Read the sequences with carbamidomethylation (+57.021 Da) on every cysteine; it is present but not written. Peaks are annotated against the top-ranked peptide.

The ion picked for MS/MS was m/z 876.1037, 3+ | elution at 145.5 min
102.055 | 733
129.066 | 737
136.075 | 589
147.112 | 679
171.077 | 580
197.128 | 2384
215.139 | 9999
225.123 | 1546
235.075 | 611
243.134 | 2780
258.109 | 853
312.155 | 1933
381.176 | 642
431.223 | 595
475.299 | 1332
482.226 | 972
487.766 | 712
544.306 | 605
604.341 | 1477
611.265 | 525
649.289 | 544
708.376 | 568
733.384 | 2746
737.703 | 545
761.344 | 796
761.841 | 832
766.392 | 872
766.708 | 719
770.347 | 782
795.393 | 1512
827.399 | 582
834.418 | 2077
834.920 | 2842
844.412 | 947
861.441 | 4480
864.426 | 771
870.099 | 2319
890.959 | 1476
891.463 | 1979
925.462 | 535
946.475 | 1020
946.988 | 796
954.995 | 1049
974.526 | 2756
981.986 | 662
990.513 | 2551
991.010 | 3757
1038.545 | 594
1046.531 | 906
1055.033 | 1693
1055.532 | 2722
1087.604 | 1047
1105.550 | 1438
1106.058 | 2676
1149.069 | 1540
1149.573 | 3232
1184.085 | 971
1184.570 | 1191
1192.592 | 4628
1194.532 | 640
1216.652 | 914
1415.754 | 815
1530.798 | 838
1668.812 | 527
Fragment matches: y1 = 147.112, y4 = 475.299, y5 = 604.341, y6 = 733.384, y7 = 861.441, y7++ = 431.223, y8 = 974.526, y8++ = 487.766, y9 = 1087.604, y9++ = 544.306, y10 = 1216.652, y12 = 1415.754, y12++ = 708.376, y14++ = 834.418, y15++ = 890.959, y16++ = 954.995, y17++ = 990.513, y18++ = 1055.033, y19++ = 1105.550, y20++ = 1149.069, y21++ = 1192.592, y21+++ = 795.393, b2 = 243.134, b14++ = 770.347, y7-NH3 = 844.412, y16-NH3++ = 946.475, y17-NH3++ = 981.986, y21-NH3++ = 1184.085, b2-H2O = 225.123, b3-H2O = 312.155, b11-NH3 = 1194.532, b14-H2O++ = 761.344, b14-NH3++ = 761.841, a1 = 102.055, a2 = 215.139, precursor-H2O+++ = 870.099, internal QE = 258.109, y14++ M+1 = 834.920, y15++ M+1 = 891.463, y17++ M+1 = 991.010, y18++ M+1 = 1055.532, y19++ M+1 = 1106.058, y20++ M+1 = 1149.573
Call: ELSSTEAQLHDAQELLQEETRAK, very high, 99%
Modified residues: none | Theoretical neutral mass: 2625.2882 Da | Bonds covered: 17 of 22 | Species: Homo sapiens | Measured neutral mass: 2625.289 Da | Order not shown by the fragments: E1-L2, H10-D11, A12-Q13, T20-A22

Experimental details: This one is from Homo sapiens. The sample: method: Q Exactive, LC-MS/MS. Digestion: trypsin. Fragment ions were generated by HCD.